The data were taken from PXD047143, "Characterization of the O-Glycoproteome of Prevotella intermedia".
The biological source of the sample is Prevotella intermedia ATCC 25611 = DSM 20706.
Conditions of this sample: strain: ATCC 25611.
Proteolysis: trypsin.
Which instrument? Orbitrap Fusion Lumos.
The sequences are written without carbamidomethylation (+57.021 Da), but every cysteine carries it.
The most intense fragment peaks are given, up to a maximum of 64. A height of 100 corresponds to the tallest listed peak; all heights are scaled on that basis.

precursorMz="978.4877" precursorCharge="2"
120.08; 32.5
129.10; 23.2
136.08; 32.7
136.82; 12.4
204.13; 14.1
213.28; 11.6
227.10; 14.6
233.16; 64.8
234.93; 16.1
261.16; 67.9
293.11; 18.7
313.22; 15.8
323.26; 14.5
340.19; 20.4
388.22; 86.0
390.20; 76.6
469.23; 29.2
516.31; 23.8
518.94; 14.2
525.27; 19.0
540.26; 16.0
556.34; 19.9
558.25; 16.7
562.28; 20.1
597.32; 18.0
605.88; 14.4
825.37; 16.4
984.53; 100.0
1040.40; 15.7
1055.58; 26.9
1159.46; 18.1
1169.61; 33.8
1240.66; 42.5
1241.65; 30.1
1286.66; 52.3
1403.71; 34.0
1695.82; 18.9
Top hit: FLEYYANAPEIEKPSGK 99%
Formula: C91H134N20O28; Calculated monoisotopic mass: 1954.9676 Da; Precursor mass error: -3.5 ppm; Share of listed intensity explained: 71%
Matched peaks: F immonium = 120.08 | y1-H2O = 129.10 | Y immonium = 136.08 | y2 = 204.13 | int. PE = 227.10 | a2 = 233.16 | b2 = 261.16 | int. EY = 293.11 | int. PEI = 340.19 | y4 = 388.22 | b3 = 390.20 | int. PEIE = 469.23 | y5 = 516.31 | int. PEIEK = 597.32 | y9 = 984.53 | y10 = 1055.58 | y11 = 1169.61 | y12 = 1240.66 | y13 = 1403.71 | y15 = 1695.82